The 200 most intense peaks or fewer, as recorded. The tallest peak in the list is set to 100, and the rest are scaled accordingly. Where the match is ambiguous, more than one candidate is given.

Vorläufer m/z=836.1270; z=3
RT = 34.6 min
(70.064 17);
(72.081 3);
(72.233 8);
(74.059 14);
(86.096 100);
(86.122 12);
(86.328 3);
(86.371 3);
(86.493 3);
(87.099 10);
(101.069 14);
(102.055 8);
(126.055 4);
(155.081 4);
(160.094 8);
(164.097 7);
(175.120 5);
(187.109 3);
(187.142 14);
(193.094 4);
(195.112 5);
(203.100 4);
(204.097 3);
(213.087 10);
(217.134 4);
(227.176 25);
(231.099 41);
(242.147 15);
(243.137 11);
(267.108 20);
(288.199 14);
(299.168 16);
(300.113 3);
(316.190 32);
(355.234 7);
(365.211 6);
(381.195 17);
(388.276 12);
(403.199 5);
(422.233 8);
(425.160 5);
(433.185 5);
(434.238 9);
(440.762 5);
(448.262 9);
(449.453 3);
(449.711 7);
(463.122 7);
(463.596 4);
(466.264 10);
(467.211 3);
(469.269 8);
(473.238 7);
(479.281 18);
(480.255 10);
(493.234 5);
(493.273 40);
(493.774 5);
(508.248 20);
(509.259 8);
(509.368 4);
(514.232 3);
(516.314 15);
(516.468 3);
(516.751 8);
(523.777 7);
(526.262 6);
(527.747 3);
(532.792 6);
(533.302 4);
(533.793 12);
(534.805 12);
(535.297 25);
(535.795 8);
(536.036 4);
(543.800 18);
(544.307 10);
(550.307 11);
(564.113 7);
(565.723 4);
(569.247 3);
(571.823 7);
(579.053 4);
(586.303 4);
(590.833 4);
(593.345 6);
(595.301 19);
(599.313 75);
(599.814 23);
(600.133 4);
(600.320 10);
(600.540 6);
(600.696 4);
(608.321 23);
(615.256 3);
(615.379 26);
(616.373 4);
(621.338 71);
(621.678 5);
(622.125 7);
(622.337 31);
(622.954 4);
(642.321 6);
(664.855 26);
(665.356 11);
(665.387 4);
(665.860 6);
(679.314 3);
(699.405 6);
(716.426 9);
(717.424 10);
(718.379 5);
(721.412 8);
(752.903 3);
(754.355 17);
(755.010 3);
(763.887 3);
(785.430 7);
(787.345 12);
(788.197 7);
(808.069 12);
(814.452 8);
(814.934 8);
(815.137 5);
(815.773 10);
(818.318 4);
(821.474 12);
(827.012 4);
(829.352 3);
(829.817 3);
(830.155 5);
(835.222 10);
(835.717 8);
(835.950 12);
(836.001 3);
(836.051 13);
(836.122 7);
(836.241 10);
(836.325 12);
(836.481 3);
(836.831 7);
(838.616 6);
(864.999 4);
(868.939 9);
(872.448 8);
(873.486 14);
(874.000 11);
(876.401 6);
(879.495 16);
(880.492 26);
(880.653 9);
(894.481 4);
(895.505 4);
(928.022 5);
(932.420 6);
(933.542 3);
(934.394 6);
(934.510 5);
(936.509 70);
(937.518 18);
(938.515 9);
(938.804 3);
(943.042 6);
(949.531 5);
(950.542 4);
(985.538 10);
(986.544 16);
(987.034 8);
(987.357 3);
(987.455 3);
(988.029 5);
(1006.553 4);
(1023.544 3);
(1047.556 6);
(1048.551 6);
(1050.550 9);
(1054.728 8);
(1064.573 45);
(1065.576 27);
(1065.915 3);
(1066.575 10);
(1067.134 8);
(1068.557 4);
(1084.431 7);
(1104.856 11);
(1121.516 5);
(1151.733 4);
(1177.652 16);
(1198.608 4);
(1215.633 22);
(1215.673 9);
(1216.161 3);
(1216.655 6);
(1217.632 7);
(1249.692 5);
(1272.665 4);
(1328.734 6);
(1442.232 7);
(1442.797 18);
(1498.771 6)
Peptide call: [Carbamyl]-SHIQIPPGLTELLQGYTVEVLR (favoured, 80%); another sequence or form (outside chance, 20%)
Interpreted peaks:
* 70.064 = immonium P
* 72.081 = immonium V
* 74.059 = immonium T
* 86.096 = immonium L/I
* 102.055 = immonium E
* 175.120 = y1
* 288.199 = y2
* 355.234 = internal IQI
* 381.195 = b3
* 466.264 = internal PPGLT
* 516.314 = y4
* 523.777 = y9-H2O^2
* 532.792 = y9^2
* 535.297 = b10-H2O^2
* 535.795 = b10-H2O^2 13C
* 615.379 = y5
* 699.405 = y6-NH3
* 716.426 = y6
* 814.452 = b15^2
* 836.122 = prec^3
* 879.495 = y7
* 894.481 = y16^2
* 934.510 = y17-NH3^2
* 936.509 = y8
* 937.518 = y8 13C
* 938.515 = y8 13C2
* 943.042 = y17^2
* 986.544 = b9
* 1047.556 = y9-NH3
* 1048.551 = y9-NH3 13C
* 1064.573 = y9
* 1065.576 = y9 13C
* 1066.575 = y9 13C2
* 1177.652 = y10
* 1198.608 = b11-H2O
* 1216.655 = b11
* 1442.797 = b13

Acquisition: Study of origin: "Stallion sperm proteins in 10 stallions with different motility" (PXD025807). The sample material stems from Equus caballus. Conditions of this sample: material: spermatozoa; method: reversed-phase UHPLC, positive ESI, Q-TOF, auto MS/MS, label-free. Enzyme used for proteolysis: trypsin. MS2 fragmentation method: CID.